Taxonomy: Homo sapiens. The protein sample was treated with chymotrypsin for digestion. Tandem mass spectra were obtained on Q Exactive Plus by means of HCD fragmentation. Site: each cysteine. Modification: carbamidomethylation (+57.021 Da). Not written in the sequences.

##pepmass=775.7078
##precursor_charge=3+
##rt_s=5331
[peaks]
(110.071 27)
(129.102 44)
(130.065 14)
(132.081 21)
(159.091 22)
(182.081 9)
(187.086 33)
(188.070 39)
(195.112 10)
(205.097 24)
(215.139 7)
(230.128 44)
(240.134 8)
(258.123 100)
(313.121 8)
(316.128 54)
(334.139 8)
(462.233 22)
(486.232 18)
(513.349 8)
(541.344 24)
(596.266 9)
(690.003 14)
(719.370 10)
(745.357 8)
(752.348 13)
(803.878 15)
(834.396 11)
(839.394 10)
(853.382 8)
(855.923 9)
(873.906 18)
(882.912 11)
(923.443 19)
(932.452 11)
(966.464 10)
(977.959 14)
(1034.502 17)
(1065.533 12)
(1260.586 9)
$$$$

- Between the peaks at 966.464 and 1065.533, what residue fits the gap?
  The separation is 99.069, consistent with valine (V) at residue mass 99.068.

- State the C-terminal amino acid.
  Residue: tryptophan (W).

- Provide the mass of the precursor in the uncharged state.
  2324.102 Da. Working: subtract the proton mass 1.00728 from the m/z, then multiply by 3.

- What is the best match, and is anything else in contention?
  * AWLDEHTLVTTSHDASVKEW (confidence 99%)

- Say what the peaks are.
  110.071: immonium H
159.091: immonium W
187.086: y1-18
205.097: y1
215.139: int(TL)
230.128: a2
258.123: b2
316.128: y2-18
334.139: y2
462.233: y3
486.232: b4
690.003: y18^3
719.370: y6
803.878: b14^2
834.396: y7
839.394: b15^2
853.382: b7
855.923: y15^2
873.906: b16-18^2
882.912: b16^2
923.443: b17-18^2
932.452: b17^2
966.464: b8
977.959: y17^2
1034.502: y18^2
1065.533: b9
1260.586: y11